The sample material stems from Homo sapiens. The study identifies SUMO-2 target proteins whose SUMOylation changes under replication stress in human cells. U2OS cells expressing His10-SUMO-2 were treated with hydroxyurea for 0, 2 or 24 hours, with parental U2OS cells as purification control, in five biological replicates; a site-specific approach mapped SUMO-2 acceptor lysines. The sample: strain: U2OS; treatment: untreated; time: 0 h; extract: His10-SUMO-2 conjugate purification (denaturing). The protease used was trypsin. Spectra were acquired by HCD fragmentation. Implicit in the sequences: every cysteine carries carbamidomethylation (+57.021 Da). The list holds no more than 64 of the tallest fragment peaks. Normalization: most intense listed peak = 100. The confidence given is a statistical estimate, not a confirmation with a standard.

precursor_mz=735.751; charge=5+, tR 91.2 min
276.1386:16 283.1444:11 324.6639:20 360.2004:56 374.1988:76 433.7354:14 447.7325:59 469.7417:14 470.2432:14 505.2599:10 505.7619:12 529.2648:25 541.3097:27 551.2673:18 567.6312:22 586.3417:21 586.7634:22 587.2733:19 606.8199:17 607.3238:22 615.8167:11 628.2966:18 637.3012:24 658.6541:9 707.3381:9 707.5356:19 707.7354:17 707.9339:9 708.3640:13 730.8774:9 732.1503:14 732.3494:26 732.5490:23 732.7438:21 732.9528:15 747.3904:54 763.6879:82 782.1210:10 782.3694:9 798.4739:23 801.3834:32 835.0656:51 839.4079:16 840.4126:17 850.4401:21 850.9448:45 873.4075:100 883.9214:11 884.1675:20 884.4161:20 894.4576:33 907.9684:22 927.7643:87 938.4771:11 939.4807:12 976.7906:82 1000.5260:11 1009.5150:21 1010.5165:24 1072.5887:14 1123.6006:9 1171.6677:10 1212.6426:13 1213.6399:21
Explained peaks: 615.8167 [y10^2], 658.6541 [y16^3], 763.6879 [y19^3], 801.3834 [y20^3], 835.0656 [y21^3], 873.4075 [y22^3], 927.7643 [y23^3], 976.7906 [y24^3], 707.3381 [y29^5], 551.2673 [b5], 276.1386 [b5^2], 324.6639 [b6^2], 747.3904 [b7], 374.1988 [b7^2], 894.4576 [b8], 447.7325 [b8^2], 529.2648 [b9^2], 637.3012 [b11^2], 606.8199 [y10-H2O^2], 628.2966 [b11-H2O^2], 732.1503 [prec-H2O^5], 732.3494 [prec-NH3^5], 607.3238 [y10-H2O^2+i], 707.5356 [y29^5+i], 707.7354 [y29^5+2i], 707.9339 [y29^5+3i], 732.5490 [prec-NH3^5+i], 732.7438 [prec-NH3^5+2i]
Matches:
- AAHRDPVFYDTLGEEAREEEEGIREEEEQLK | probable
Modified residues: none | Formula: C156H240N44O59 | Bonds covered: 11 of 30 | Species: Homo sapiens | Order not shown by the fragments: H3-D5, G13-E15, A16-E21, G22-K31